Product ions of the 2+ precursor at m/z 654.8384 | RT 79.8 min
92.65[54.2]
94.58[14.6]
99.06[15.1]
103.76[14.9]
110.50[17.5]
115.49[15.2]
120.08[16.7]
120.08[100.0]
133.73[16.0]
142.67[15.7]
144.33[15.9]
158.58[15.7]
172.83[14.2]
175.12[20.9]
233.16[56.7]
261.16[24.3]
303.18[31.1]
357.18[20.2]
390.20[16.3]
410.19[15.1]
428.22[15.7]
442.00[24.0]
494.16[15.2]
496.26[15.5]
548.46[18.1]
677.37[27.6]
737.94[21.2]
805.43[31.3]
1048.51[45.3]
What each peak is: 120.08: immonium F, 233.16: a2, 1048.51: y8, 805.43: y6, 303.18: y2, 677.37: y5, 261.16: b2, 175.12: y1
Interpretation: IFNEQNFLQR
Est. probability: 99%
Alternatives: nothing close
PTMs: none | Elemental formula: C59H89N17O17 | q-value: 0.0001 | Protein match: VRK serine/threonine kinase 3 (vrk3, A0A671YKY3) | Location: 298-307 | Order not fixed by the main ion series: I1-F2, N3-E4, N6-L8

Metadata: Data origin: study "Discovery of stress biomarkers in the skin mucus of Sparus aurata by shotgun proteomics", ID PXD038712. Sampled organism(s): Sparus aurata. Recorded for this sample: material: skin mucus; treatment: hypoxia. Cleaved with trypsin. Measurements were performed with Q Exactive as the instrument.